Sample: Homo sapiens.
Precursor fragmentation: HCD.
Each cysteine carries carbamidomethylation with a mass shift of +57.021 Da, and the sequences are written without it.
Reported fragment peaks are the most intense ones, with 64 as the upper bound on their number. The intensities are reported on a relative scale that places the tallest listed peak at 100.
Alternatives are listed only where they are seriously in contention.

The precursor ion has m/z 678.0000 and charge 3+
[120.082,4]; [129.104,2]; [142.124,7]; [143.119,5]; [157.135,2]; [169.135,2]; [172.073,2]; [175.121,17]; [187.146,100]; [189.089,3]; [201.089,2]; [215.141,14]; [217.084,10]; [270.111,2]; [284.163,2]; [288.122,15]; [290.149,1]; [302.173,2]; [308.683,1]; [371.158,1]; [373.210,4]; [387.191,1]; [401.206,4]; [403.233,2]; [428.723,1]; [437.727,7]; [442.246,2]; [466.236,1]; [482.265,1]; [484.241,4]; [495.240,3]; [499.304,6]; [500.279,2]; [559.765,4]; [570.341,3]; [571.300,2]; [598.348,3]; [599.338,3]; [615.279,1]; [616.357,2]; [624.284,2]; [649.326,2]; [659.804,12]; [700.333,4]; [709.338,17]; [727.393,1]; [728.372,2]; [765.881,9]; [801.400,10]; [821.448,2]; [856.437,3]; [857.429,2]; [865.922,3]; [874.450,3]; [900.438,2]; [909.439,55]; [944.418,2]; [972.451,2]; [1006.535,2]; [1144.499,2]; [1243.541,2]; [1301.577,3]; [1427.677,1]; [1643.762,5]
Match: TISEAIVAEEDEEGRLDR (confidence 90%)
PTMs: none
Elemental formula: C83H138N24O35
Monoisotopic mass: 2030.9756 Da
Mass error: +1.2 ppm
Explained intensity: 83%
Bonds covered: 14 of 17
Species: Homo sapiens
Measured neutral mass: 2030.978 Da
Fragment ions:
175.121	y1
187.146	a2
189.089	SE-CO internal
201.089	EA internal
215.141	b2
217.084	SE internal
270.111	SEA-H2O internal
284.163	b3-H2O
288.122	SEA internal
290.149	y2
302.173	b3
308.683	y5²⁺
401.206	ISEA internal
403.233	y3
428.723	y7-H2O²⁺
437.727	y7²⁺
442.246	GRLD internal
484.241	b5-H2O
495.240	y8²⁺
559.765	y9²⁺
598.348	y5-H2O
599.338	y5-NH3
615.279	y10-H2O²⁺
616.357	y5
624.284	y10²⁺
659.804	y11²⁺
700.333	y12-H2O²⁺
709.338	y12²⁺
727.393	y6-H2O
728.372	y6-NH3
765.881	y13²⁺
801.400	y14²⁺
856.437	y7-H2O
865.922	y15²⁺
874.450	y7
900.438	y16-H2O²⁺
909.439	y16²⁺
972.451	y8-NH3
1301.577	y11-NH3